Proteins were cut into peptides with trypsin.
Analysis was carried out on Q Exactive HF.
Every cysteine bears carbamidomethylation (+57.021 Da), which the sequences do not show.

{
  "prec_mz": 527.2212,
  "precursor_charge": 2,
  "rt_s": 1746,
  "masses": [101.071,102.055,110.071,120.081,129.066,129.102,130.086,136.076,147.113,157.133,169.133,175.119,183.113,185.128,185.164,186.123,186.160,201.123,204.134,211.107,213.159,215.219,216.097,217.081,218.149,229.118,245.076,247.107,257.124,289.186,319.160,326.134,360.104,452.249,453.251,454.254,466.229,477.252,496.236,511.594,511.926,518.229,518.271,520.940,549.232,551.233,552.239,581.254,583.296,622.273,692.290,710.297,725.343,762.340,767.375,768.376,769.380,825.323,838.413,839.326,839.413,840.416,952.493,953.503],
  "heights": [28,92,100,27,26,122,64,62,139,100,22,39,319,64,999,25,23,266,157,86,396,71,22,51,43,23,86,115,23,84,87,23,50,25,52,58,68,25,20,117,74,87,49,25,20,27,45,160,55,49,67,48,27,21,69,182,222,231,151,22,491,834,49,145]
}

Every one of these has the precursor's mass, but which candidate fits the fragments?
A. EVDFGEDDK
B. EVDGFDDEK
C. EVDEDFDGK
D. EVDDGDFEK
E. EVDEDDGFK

Option C. b and y ions matched: 4 for A, 4 for B, 8 for C, 4 for D and 6 for E.

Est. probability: 99%
Assigned peaks: {"a1+": 102.06, "imm. F": 120.08, "y1-H2O+": 129.10, "y1-NH3+": 130.09, "y1+": 147.11, "y2-H2O+": 186.12, "a2+": 201.12, "y2+": 204.13, "b2-H2O+": 211.11, "b2+": 229.12, "y3+": 319.16, "b3-H2O+": 326.13, "internal DED": 360.10, "y4+": 466.23, "y5+": 581.25, "y6-H2O+": 692.29, "y6+": 710.30, "y7+": 825.32}